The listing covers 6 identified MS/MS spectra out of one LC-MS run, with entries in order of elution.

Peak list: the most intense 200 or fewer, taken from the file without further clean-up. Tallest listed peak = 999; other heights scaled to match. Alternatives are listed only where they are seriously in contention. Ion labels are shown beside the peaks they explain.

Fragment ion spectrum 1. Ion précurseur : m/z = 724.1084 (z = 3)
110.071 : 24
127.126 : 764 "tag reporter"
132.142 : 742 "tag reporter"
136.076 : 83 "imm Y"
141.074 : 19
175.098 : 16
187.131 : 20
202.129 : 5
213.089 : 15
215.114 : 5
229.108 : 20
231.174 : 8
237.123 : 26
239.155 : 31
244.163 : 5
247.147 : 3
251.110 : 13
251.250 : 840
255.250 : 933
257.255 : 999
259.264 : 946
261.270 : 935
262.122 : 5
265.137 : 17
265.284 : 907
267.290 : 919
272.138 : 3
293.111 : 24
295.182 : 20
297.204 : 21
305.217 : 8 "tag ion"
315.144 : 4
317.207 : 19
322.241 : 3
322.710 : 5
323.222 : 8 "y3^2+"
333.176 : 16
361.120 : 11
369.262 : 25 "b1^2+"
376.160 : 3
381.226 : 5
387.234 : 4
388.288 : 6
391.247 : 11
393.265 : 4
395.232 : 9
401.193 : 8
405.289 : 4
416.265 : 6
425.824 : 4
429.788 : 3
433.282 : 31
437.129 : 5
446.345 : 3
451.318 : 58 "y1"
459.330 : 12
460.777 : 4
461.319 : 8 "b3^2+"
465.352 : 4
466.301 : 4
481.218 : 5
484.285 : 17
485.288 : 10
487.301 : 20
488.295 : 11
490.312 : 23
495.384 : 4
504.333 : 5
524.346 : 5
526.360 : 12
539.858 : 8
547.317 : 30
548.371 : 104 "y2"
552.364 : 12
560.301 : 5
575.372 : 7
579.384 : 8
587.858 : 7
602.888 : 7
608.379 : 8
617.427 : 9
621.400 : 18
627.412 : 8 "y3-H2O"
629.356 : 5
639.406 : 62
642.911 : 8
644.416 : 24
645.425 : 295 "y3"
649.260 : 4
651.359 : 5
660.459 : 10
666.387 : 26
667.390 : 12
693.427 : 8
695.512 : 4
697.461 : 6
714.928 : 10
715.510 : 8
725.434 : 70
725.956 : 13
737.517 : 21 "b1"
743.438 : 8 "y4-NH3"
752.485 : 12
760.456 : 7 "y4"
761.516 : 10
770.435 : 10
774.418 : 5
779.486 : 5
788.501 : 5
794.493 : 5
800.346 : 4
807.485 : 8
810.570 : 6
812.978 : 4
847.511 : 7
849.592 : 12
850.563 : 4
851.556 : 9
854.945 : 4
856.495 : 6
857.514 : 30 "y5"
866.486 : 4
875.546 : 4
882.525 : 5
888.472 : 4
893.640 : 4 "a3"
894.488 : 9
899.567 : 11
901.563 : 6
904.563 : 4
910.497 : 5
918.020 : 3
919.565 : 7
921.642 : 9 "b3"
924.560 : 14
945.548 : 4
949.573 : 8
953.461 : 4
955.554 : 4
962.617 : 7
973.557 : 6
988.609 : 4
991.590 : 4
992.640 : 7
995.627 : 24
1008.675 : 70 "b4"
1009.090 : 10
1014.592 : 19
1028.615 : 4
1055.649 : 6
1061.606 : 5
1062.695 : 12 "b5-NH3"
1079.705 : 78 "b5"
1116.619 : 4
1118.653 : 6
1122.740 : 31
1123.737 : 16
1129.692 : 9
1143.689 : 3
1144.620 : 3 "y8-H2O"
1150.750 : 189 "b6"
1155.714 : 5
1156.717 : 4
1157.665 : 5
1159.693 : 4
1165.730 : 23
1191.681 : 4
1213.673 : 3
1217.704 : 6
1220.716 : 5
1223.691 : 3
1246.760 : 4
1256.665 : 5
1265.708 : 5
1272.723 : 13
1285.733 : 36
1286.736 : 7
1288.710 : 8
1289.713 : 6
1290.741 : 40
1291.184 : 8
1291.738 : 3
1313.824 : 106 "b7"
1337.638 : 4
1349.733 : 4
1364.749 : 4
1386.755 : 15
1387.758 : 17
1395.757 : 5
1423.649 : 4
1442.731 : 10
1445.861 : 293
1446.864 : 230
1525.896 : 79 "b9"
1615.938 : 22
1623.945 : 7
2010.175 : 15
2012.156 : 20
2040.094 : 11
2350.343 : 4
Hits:
1. (tmtpro)-K(tmtpro)LASAAYPDPPK(tmtpro)	0.90
Calculated monoisotopic mass: 2169.2979 Da

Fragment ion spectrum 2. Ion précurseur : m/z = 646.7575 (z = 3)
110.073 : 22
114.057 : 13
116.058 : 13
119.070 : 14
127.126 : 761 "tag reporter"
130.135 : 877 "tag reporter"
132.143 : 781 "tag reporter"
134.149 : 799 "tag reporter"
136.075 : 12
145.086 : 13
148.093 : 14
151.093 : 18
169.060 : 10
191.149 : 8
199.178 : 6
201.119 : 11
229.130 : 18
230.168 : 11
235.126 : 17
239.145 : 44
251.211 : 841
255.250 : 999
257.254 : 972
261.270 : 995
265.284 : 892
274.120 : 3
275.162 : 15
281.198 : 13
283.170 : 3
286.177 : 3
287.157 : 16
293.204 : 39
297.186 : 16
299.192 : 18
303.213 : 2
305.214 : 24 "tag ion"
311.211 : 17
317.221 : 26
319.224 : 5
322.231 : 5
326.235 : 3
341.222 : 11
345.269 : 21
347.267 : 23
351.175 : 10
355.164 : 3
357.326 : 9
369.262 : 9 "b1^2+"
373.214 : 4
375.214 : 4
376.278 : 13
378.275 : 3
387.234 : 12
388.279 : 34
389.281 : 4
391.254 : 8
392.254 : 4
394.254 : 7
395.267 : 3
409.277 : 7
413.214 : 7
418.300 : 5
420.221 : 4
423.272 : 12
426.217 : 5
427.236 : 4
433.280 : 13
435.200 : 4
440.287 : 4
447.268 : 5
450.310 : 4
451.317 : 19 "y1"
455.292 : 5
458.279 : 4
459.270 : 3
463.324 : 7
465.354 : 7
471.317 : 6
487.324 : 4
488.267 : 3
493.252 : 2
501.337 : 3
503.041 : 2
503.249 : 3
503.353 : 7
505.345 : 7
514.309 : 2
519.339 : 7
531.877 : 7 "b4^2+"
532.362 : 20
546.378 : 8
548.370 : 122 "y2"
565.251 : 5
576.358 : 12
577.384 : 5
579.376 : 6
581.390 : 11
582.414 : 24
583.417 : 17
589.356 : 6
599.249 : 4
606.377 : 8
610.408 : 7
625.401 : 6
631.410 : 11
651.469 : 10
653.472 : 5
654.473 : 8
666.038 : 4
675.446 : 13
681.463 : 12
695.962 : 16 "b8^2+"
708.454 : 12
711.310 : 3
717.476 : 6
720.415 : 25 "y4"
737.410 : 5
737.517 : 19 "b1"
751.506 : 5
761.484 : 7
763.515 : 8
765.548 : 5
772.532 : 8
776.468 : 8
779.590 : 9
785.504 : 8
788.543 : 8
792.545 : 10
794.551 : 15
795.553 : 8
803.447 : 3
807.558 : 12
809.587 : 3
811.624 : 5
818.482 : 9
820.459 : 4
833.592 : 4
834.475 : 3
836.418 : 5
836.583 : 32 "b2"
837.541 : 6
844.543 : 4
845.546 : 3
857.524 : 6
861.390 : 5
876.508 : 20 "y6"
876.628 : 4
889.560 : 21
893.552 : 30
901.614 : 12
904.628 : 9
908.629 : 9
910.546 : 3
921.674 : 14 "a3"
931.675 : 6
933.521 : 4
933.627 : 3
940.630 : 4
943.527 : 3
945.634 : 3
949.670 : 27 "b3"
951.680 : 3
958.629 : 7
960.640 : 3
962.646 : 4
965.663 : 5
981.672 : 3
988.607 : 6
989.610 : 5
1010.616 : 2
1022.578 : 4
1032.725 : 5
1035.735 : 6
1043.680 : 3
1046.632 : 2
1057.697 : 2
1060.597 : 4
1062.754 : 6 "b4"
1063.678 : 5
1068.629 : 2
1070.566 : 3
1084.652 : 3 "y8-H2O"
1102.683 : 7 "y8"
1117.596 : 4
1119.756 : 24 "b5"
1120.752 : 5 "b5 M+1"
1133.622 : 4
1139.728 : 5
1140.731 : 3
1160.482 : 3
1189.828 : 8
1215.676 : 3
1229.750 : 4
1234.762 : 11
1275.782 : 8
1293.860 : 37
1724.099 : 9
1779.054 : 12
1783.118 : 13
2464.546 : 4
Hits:
1. (tmtpro)-K(tmtpro)VLLGVGDPK(tmtpro)	0.90
Calculated monoisotopic mass: 1937.2495 Da
Source protein: Nucleolar protein 56 (Nop56, G3H451)

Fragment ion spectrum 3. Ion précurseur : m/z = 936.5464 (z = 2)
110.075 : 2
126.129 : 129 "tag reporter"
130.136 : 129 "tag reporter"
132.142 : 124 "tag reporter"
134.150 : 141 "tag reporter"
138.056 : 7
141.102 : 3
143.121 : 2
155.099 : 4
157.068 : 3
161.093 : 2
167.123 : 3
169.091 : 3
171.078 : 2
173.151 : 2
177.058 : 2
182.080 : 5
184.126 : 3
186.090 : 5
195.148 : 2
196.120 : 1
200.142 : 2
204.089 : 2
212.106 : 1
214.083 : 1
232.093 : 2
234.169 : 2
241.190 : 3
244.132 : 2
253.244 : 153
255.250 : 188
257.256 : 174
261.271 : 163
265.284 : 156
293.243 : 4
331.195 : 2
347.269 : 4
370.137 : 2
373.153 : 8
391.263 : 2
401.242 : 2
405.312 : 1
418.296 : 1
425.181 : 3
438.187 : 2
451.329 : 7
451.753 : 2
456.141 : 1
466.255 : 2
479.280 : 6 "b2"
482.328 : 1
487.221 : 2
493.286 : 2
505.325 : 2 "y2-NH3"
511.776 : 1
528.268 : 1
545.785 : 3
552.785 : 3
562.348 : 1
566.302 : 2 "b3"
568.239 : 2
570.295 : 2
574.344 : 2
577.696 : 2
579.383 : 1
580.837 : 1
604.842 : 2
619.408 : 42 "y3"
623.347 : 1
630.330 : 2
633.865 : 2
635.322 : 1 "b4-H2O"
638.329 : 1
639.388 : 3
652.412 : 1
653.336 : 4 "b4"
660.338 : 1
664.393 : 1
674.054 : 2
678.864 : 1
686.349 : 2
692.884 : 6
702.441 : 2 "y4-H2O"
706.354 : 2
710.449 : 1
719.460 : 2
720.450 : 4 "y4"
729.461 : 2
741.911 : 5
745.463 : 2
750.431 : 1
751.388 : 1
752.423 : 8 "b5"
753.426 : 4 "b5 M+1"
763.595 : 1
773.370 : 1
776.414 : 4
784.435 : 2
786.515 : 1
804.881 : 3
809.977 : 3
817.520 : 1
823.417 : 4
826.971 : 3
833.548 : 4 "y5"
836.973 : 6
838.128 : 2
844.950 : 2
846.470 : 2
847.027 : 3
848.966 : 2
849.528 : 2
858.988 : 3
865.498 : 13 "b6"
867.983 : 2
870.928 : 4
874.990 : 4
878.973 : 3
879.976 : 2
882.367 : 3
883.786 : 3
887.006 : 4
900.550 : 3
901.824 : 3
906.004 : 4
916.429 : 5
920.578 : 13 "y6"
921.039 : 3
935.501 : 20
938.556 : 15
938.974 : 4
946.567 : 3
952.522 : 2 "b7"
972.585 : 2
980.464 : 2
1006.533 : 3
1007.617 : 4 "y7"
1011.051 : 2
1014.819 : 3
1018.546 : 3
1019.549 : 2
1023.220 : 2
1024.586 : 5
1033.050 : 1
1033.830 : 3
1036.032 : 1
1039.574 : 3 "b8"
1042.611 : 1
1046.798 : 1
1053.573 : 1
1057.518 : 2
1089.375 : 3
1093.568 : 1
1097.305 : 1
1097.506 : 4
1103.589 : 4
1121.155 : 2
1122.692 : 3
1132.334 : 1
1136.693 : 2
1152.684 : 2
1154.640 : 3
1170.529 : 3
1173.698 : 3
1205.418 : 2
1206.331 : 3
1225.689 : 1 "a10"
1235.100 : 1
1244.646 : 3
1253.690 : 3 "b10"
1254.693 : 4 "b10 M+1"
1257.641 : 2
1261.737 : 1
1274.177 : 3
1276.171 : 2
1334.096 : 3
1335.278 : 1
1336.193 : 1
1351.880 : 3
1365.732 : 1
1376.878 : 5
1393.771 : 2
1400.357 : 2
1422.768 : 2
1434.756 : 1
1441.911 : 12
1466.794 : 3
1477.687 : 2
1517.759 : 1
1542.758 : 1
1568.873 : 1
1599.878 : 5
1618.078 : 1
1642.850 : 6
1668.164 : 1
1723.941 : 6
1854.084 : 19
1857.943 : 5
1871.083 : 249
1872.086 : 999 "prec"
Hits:
1. (tmtpro)-SSSSVLSSLTPAK(tmtpro)	0.90
Calculated monoisotopic mass: 1871.0861 Da

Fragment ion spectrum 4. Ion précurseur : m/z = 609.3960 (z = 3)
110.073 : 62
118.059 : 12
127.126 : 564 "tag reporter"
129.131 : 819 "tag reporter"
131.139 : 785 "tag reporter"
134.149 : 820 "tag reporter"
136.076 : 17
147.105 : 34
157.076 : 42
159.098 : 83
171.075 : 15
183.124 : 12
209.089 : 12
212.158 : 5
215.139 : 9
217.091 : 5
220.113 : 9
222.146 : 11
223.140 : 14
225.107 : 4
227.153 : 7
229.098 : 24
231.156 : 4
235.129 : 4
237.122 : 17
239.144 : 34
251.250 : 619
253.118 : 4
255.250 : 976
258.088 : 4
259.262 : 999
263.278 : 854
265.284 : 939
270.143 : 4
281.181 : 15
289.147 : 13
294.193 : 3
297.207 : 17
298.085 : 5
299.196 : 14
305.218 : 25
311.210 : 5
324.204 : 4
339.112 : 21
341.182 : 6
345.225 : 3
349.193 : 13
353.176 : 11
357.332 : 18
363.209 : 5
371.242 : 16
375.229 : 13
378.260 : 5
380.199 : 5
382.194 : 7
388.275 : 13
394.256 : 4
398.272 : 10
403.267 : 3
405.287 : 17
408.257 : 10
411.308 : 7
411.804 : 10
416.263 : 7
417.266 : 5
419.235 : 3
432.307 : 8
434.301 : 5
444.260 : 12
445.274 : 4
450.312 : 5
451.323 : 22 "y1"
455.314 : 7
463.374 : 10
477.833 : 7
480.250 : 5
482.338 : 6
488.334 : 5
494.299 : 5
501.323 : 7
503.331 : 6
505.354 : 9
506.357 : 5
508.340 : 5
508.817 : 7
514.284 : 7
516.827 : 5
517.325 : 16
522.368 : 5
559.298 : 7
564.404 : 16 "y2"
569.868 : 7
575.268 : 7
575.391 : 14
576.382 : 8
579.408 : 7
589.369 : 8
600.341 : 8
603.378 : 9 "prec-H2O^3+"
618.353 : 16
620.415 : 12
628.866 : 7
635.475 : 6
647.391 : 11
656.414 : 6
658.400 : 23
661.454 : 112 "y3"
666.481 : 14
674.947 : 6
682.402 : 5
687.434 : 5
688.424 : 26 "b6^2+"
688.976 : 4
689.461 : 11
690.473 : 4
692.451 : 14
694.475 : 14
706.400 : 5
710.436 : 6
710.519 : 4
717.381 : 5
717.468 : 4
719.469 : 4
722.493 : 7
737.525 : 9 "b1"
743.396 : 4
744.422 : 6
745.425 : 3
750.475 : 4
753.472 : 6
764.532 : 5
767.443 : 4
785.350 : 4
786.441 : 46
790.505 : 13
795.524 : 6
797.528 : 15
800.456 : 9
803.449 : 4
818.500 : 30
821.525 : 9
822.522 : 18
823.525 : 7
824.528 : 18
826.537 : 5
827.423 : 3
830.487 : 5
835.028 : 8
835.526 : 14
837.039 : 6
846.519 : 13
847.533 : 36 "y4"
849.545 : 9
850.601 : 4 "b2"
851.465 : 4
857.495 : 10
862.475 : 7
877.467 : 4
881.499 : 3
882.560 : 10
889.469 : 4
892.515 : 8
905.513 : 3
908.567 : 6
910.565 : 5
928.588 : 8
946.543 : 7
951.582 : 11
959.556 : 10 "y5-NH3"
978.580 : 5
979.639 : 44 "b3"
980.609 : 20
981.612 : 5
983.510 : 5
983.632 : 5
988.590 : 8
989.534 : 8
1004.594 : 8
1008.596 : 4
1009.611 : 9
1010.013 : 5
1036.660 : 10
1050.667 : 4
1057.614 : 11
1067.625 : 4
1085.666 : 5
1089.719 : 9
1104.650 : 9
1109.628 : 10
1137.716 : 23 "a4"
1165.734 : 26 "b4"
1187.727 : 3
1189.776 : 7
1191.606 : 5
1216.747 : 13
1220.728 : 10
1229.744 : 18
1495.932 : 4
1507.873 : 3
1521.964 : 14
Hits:
1. (tmtpro)-K(tmtpro)LEWPLK(tmtpro)	0.90
Calculated monoisotopic mass: 1825.1647 Da
Source protein: Glyoxalase domain-containing protein 4 (Glod4, G3HTG9)

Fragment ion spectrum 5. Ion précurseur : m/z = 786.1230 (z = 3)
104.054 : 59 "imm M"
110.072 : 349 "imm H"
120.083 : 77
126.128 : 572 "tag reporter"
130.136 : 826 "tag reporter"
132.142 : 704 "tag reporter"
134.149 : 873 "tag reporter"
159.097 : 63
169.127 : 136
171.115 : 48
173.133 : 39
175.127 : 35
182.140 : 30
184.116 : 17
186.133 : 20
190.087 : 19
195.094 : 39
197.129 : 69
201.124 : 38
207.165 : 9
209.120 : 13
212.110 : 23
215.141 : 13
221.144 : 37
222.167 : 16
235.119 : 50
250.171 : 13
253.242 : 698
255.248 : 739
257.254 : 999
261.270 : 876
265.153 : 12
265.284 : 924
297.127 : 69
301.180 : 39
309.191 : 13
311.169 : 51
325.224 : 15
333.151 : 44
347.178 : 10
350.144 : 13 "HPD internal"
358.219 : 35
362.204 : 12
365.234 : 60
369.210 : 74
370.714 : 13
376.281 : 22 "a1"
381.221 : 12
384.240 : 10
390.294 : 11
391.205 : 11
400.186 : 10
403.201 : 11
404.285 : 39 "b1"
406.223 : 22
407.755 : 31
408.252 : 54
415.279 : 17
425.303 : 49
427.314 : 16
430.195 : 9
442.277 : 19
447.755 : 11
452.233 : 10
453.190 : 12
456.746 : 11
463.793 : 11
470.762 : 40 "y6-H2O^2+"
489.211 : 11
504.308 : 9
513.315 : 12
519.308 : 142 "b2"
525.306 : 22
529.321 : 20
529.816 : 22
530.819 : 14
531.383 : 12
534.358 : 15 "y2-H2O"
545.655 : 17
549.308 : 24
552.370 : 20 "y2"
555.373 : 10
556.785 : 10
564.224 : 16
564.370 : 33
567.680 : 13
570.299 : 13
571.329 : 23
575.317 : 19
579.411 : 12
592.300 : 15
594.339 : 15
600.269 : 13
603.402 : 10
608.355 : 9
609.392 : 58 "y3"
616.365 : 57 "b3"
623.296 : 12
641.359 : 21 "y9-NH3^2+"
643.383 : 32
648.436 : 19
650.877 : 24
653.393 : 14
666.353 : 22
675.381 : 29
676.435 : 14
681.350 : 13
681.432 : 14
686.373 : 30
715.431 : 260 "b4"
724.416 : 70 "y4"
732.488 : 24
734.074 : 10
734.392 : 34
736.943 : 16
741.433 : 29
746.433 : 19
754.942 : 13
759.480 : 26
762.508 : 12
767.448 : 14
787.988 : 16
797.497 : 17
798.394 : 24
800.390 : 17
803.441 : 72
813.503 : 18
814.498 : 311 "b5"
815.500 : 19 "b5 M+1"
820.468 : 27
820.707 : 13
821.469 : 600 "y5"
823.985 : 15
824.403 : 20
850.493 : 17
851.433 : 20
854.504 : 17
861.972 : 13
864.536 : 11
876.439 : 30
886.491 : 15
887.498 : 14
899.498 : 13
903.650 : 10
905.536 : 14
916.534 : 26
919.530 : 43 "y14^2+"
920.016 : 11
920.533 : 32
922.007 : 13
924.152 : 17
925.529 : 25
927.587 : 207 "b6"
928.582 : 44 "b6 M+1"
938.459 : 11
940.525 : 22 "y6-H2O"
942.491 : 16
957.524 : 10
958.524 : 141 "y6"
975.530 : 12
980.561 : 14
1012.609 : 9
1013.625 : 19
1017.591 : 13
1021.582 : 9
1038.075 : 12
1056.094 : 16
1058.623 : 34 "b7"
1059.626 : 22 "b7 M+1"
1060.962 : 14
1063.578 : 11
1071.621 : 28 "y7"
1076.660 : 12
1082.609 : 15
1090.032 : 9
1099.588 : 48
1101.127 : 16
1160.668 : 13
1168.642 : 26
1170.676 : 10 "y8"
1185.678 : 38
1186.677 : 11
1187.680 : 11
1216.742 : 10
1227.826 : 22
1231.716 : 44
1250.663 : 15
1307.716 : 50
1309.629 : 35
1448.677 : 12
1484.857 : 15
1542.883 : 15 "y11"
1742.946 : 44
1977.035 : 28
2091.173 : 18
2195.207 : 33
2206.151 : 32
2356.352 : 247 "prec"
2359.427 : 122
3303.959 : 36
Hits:
1. (tmtpro)-VDPVVIMQVIHPDGTK(tmtpro)	0.99
Calculated monoisotopic mass: 2355.3481 Da

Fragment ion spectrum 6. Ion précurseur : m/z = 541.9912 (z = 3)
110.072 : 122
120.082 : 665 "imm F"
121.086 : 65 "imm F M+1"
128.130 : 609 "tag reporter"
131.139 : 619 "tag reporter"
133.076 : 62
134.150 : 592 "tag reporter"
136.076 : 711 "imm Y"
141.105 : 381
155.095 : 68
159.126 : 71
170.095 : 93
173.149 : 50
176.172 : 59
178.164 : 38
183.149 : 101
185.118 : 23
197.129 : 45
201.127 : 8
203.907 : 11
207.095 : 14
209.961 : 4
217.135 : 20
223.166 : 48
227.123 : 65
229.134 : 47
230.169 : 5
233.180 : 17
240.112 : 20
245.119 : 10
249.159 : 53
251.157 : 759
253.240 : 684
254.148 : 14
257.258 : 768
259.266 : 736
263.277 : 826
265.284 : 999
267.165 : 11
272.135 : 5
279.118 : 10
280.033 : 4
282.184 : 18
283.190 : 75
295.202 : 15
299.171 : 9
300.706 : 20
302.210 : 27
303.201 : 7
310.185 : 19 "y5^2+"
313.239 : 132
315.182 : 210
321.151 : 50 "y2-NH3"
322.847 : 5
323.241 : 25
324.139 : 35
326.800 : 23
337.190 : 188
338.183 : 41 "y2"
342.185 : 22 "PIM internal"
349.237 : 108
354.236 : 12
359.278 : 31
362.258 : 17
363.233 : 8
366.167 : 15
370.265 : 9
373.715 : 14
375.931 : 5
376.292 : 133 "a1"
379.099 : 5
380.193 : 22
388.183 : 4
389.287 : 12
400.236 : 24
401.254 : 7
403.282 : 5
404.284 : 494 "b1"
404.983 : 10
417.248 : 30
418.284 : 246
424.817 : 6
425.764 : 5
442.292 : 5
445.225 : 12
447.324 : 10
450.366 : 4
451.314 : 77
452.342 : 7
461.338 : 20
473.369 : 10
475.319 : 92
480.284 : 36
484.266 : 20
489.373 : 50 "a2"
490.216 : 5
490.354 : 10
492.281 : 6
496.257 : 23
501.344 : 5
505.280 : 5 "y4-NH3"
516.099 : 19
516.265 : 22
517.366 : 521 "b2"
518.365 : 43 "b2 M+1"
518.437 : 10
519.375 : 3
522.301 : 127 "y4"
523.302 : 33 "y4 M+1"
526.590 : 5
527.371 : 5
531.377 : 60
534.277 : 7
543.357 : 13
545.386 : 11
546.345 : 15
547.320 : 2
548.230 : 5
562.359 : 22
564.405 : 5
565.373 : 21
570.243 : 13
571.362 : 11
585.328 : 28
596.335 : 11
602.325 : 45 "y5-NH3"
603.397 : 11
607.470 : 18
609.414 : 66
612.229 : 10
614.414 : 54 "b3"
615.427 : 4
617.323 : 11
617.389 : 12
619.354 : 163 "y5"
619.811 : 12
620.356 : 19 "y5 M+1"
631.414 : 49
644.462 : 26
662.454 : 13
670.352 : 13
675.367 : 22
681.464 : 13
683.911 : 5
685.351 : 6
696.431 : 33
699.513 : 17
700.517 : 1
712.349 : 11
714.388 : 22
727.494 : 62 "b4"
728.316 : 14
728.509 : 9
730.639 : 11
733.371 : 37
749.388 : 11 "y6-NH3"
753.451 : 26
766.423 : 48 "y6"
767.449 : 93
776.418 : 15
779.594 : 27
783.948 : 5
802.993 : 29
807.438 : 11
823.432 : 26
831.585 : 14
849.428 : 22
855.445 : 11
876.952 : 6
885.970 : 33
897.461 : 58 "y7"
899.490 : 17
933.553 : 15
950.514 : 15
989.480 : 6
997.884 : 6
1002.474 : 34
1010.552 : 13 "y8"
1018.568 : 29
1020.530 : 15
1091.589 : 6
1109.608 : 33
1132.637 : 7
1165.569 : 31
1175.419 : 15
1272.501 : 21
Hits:
1. (tmtpro)-VLPIMFPALYR	0.99
Calculated monoisotopic mass: 1622.9543 Da

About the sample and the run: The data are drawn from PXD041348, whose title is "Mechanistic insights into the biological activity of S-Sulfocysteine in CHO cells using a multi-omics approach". The material is from Cricetulus griseus. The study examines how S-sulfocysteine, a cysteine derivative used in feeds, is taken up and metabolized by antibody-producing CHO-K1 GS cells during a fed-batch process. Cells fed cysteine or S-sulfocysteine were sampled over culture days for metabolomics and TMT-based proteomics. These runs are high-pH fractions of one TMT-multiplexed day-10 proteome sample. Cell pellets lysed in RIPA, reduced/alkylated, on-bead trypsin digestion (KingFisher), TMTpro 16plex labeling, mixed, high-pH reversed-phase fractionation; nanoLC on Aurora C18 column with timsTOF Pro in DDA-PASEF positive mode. The proteins had been digested by trypsin. Spectra from timsTOF Pro.